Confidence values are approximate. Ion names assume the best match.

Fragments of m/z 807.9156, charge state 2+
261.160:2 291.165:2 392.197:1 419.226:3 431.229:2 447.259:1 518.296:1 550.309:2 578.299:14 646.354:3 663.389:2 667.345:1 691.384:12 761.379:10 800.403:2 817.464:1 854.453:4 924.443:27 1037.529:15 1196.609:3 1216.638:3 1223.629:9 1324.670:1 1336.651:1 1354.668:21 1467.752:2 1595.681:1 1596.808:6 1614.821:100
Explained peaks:
m/z 1614.821: parent
m/z 924.443: y8
m/z 1354.668: y11
m/z 1037.529: y9
m/z 578.299: b4
m/z 691.384: b5
m/z 761.379: y7
m/z 1223.629: y10
m/z 854.453: b6
m/z 646.354: y6
m/z 419.226: y4
m/z 1196.609: b9
m/z 550.309: a4
m/z 291.165: y3
m/z 261.160: b2
m/z 1467.752: y12
m/z 663.389: a5
m/z 431.229: internal LMK[Carboxymethyl]
m/z 1324.670: b10
m/z 1336.651: y11-H2O
m/z 392.197: b3
m/z 518.296: y5
Call: FLMK[Carboxymethyl]IYDQVQSGK
Match confidence: moderate

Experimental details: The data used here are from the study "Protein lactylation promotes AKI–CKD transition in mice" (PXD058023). organism=Mus musculus. Recorded for this sample: material: kidney. Proteins were digested with trypsin. The instrument used was timsTOF Pro. The software merged each recognised isotope cluster into one peak at charge 1.